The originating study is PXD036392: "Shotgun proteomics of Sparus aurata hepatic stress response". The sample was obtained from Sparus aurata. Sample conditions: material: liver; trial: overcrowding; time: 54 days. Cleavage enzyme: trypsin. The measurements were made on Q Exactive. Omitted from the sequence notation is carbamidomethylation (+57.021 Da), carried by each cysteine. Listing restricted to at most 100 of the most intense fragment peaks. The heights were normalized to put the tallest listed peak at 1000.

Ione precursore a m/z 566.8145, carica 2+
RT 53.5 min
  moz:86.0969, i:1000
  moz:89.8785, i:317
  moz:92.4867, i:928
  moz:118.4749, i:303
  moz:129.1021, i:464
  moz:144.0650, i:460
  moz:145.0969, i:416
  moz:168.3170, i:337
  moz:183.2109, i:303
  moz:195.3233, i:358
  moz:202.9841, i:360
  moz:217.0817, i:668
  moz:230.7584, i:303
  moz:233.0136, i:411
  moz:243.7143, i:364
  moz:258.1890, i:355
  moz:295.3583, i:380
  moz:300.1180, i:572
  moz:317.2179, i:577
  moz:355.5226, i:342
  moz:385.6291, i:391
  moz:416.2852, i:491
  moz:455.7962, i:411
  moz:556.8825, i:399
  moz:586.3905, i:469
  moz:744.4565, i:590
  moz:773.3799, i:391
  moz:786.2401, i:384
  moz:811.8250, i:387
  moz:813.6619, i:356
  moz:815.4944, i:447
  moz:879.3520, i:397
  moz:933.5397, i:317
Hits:
  DTTASAVAVGLK	99%
Modified residues: none; Intensity explained: 36%; Bond coverage: 6 of 11; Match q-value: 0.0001; Protein: Trifunctional enzyme subunit alpha, mitochondrial (HADHA, A0A671Z208); Location: 520-531; Order not fixed by the main ion series: D1-T2, S5-A6, V7-A8, G10-K12
Peaks accounted for: 86.10 is L/I immonium | 129.10 is y1-H2O | 217.08 is b2 | 300.12 is b3-H2O | 317.22 is y3 | 416.29 is y4 | 586.39 is y6 | 744.46 is y8 | 815.49 is y9